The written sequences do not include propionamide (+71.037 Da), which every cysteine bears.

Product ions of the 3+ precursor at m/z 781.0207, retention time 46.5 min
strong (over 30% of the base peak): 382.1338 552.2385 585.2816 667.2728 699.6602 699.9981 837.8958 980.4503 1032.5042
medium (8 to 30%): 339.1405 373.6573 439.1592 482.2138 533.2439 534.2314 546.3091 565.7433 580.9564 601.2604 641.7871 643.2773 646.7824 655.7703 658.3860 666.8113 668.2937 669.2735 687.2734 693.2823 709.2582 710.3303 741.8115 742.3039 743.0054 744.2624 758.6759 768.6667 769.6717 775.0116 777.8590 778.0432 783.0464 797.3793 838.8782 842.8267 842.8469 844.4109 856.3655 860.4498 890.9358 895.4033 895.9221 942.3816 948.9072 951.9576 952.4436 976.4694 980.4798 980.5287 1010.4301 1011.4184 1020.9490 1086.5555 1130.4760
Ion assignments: 373.6573 -> b7-H2O++, 382.1338 -> b3, 439.1592 -> b4, 534.2314 -> b5-H2O, 552.2385 -> b5, 585.2816 -> y10++, 658.3860 -> y5, 666.8113 -> y11++, 667.2728 -> b6, 699.6602 -> y19+++, 699.9981 -> y19+++ 13C, 710.3303 -> y12++, 775.0116 -> parent-H2O+++, 837.8958 -> y15++, 860.4498 -> y7, 895.4033 -> y16++, 951.9576 -> y17++, 980.4503 -> y18++, 1010.4301 -> b19-H2O++, 1032.5042 -> y9
Call: DEHGIDPTGSYHGDSDLQLER
ID confidence: very high
Not ruled out: none found
Chemical formula: C97H145N29O39 | Share of listed intensity explained: 54% | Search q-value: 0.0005

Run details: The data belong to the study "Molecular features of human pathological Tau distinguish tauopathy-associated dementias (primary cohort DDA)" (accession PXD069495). The origin of the sample is Homo sapiens. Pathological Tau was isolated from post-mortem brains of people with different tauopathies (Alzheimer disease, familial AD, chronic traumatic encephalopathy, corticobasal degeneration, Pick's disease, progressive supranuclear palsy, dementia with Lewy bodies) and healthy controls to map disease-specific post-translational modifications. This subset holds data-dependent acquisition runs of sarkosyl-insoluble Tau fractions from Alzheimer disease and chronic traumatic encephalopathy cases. Sample details: material: cerebral cortex; clinical group: chronic traumatic encephalopathy; extract: sarkosyl-insoluble fraction. Enzymatic digestion was performed using trypsin. Acquisition was done on timsTOF Pro.